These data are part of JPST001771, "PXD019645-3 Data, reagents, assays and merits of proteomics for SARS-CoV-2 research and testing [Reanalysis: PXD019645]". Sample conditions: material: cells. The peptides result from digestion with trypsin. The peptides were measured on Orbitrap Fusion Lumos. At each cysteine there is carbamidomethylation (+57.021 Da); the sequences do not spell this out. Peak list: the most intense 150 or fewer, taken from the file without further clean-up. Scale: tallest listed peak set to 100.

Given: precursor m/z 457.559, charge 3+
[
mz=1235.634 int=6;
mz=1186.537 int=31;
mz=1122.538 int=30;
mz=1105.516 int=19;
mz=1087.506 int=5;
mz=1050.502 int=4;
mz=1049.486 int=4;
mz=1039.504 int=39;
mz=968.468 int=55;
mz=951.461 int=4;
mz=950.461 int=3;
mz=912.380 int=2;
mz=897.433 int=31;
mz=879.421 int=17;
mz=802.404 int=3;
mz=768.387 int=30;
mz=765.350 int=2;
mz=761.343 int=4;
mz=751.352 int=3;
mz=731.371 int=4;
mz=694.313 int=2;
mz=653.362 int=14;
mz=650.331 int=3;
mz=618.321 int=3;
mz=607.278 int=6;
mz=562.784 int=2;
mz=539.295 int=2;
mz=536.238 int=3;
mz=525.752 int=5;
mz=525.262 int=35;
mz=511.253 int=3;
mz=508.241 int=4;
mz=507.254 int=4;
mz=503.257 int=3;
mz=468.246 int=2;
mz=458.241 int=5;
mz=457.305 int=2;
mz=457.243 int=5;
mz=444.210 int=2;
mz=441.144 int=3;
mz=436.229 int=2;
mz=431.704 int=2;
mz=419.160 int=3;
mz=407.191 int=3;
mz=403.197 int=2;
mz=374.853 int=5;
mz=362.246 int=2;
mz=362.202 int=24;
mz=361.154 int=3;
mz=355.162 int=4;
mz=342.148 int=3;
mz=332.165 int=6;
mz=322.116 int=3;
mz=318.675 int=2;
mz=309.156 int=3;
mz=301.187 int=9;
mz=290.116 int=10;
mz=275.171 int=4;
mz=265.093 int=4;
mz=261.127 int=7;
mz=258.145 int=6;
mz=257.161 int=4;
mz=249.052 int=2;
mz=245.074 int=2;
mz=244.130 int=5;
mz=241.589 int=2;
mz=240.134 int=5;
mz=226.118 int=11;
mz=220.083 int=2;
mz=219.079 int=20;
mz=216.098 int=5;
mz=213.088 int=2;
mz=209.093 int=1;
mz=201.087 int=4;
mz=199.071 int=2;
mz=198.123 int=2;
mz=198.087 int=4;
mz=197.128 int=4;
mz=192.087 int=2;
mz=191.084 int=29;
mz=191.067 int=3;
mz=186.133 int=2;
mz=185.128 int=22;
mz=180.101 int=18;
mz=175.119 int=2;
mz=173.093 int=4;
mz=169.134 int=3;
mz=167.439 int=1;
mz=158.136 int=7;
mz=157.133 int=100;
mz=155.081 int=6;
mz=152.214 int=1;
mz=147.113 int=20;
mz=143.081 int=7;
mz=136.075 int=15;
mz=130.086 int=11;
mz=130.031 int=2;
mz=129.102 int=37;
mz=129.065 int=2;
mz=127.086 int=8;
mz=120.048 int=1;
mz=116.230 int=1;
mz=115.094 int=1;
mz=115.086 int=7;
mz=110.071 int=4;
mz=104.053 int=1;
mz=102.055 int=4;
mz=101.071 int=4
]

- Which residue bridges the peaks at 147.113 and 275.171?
  Peak-to-peak difference 128.058; matches glutamine (Q), residue mass 128.059.

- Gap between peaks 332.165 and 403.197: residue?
  For a gap of 71.032, the match is alanine (A), with residue mass 71.037.

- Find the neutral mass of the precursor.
  The neutral mass is 1369.655 Da, from (m/z − 1.00728) × 3.

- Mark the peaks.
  [(147.113, "y1"), (275.171, "y2"), (362.202, "y3"), (525.262, "y4"), (653.362, "y5"), (768.387, "y6"), (897.433, "y7"), (968.468, "y8"), (1039.504, "y9"), (1186.537, "y10"), (185.128, "b2"), (332.165, "b3"), (403.197, "b4"), (129.102, "y1-H2O"), (130.086, "y1-NH3"), (257.161, "y2-H2O"), (258.145, "y2-NH3"), (173.093, "y3-NH3²⁺"), (507.254, "y4-H2O"), (508.241, "y4-NH3"), (318.675, "y5-NH3²⁺"), (751.352, "y6-NH3"), (879.421, "y7-H2O"), (950.461, "y8-H2O"), (511.253, "y9-H2O²⁺"), (1122.538, "y10-CH4SO"), (157.133, "a2"), (436.229, "parent-CH4SO³⁺"), (115.086, "int. AA-CO"), (143.081, "int. AA"), (191.084, "int. M[+15.9949]A-CO"), (198.087, "int. SQ-H2O"), (201.087, "int. AE"), (216.098, "int. SQ"), (219.079, "int. M[+15.9949]A"), (244.130, "int. DK"), (245.074, "int. ED"), (261.127, "int. LM[+15.9949]"), (290.116, "int. M[+15.9949]AA"), (407.191, "int. DKY"), (419.160, "int. M[+15.9949]AAE"), (444.210, "int. AEDK"), (536.238, "int. EDKY"), (101.071, "immonium Q"), (102.055, "immonium E"), (104.053, "immonium M"), (136.075, "immonium Y"), (158.136, "a2 isotope"), (186.133, "b2 isotope"), (192.087, "int. M[+15.9949]A-CO isotope"), (220.083, "int. M[+15.9949]A isotope")]

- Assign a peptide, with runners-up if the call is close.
  ALM[+15.9949]AAEDKYSQK
Match confidence: confident, 99%

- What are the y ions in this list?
  y1, y2, y3, y4, y5, y6, y7, y8, y9 and y10.